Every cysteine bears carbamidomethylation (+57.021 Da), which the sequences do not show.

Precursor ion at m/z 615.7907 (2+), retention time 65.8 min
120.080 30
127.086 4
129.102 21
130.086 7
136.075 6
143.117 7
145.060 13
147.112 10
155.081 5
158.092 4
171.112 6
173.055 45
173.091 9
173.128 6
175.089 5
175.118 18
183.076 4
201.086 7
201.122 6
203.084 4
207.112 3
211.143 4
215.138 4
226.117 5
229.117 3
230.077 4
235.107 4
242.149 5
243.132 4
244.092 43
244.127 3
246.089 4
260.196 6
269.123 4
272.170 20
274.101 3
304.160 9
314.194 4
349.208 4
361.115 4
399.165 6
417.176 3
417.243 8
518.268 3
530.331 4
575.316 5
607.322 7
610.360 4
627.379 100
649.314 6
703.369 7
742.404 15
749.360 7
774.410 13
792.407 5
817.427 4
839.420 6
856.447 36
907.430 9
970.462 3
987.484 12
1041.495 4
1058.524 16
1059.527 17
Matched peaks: 175.118 y1 | 304.160 y2 | 417.243 y3 | 530.331 y4 | 627.379 y5 | 314.194 y5^2 | 742.404 y6 | 856.447 y7 | 987.484 y8 | 1058.524 y9 | 173.055 b1 | 244.092 b2 | 158.092 y1-17 | 839.420 y7-17 | 970.462 y8-17 | 1041.495 y9-17 | 145.060 a1 | 175.089 int(AM-28) | 203.084 int(AM) | 211.143 int(PL) | 215.138 int(LE-28) | 230.077 int(ND) | 243.132 int(LE) | 246.089 int(MN) | 361.115 int(MND) | 1059.527 y9 13C
Candidate: (+43.01)-EAMNDPLLER (firm, 99%)
Matched intensity: 59%

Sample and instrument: Species of origin: Homo sapiens. Sample details: run type: fraction series; strain: HEK293; material: cells; dose: 1 mg peptide; fraction: 01. Protein digestion was performed with trypsin. Fragmentation: HCD.